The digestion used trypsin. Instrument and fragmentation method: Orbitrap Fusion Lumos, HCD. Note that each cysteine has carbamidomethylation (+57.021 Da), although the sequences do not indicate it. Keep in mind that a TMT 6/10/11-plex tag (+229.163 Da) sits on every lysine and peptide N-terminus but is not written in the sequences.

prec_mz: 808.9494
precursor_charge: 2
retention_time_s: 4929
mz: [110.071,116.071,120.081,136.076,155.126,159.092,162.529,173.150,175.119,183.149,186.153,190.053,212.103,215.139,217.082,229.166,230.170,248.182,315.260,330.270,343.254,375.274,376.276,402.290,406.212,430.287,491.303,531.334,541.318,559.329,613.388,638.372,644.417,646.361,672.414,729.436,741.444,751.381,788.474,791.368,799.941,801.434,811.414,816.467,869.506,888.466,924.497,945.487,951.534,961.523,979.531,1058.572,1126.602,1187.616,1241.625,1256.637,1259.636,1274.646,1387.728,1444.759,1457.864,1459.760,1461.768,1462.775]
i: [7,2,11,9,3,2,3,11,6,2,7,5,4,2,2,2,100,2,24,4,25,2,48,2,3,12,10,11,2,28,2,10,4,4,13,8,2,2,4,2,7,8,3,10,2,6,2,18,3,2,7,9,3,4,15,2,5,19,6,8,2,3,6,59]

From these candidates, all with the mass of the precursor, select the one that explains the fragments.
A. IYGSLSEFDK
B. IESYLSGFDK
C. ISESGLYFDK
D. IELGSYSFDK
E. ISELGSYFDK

Best fit: E
For the b and y ions, the match counts are 8 for A, 10 for B, 15 for C, 10 for D and 18 for E.

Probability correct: 99%
Labelled peaks: 376.28 [y1]; 491.30 [y2]; 638.37 [y3]; 801.43 [y4]; 888.47 [y5]; 945.49 [y6]; 1058.57 [y7]; 1187.62 [y8]; 1274.65 [y9]; 343.25 [b1]; 430.29 [b2]; 559.33 [b3]; 672.41 [b4]; 729.44 [b5]; 816.47 [b6]; 979.53 [b7]; 1126.60 [b8]; 1241.63 [b9]; 1256.64 [y9-H2O]; 541.32 [b3-H2O]; 961.52 [b7-H2O]; 315.26 [a1]; 402.29 [a2]; 531.33 [a3]; 644.42 [a4]; 788.47 [a6]; 951.53 [a7]; 799.94 [p-H2O++]; 217.08 [SE internal]; 120.08 [immonium F]; 136.08 [immonium Y]; 230.17 [cleaved tag]